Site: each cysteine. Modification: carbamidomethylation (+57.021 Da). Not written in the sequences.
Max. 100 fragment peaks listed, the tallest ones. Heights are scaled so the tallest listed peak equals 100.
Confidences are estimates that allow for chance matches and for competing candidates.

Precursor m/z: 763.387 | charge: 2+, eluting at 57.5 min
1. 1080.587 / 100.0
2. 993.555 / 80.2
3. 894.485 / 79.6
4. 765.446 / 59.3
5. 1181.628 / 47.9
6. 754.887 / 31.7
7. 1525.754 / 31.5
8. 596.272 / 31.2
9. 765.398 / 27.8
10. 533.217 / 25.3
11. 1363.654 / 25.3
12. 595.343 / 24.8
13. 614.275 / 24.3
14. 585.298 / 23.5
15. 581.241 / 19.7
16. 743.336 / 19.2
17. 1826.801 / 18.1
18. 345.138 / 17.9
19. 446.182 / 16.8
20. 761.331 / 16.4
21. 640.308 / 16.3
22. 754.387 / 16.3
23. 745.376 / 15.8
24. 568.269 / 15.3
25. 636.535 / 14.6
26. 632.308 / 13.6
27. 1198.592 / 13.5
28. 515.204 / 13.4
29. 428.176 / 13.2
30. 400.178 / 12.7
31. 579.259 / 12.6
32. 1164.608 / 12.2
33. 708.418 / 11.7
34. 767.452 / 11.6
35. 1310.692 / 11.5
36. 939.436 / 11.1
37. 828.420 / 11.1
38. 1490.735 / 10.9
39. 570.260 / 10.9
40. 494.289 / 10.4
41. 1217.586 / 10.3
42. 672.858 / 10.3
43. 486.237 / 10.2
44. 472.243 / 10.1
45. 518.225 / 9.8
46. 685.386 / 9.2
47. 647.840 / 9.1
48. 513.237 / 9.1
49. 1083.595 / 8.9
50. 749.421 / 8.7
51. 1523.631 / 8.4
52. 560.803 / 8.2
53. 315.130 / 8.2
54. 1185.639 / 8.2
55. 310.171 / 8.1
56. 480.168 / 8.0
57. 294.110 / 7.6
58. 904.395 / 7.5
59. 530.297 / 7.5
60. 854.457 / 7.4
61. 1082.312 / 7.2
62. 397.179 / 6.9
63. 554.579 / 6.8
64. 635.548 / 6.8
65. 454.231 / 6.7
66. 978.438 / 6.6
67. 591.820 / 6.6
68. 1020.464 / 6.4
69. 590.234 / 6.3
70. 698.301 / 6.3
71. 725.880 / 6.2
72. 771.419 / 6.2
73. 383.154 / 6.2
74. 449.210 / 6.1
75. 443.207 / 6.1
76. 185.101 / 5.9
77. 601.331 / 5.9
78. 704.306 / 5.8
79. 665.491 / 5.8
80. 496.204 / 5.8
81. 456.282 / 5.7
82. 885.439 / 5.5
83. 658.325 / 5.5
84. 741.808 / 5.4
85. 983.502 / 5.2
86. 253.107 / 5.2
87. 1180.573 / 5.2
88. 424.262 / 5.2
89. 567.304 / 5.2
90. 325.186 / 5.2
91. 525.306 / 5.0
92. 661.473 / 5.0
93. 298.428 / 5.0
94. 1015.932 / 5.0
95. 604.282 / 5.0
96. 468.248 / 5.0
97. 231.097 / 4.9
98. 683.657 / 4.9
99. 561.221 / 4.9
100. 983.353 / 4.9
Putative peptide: GSAETSVEGLTAIYK 99%
Modifications: none; Calculated mass: 1524.7672 Da; Explained intensity: 49%; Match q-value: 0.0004; Measured neutral mass: 1524.759 Da; Residues the ladder does not order: G1-A3, A12-I13, Y14-K15
Peak identities:
* 231.097 = int ET
* 310.171 = y2
* 345.138 = b4
* 428.176 = b5-H2O
* 446.182 = b5
* 494.289 = y4
* 515.204 = b6-H2O
* 533.217 = b6
* 595.343 = y5
* 614.275 = b7-H2O
* 708.418 = y6
* 725.880 = y14-H2O 2+
* 754.387 = p-H2O 2+
* 754.887 = p-NH3 2+
* 761.331 = b8
* 765.446 = y7
* 894.485 = y8
* 993.555 = y9
* 1080.587 = y10
* 1164.608 = y11-NH3
* 1181.628 = y11
* 1198.592 = b13-H2O
* 1310.692 = y12
* 1525.754 = p

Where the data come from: Proteins were subjected to digestion with trypsin. MS/MS acquired on timsTOF Pro.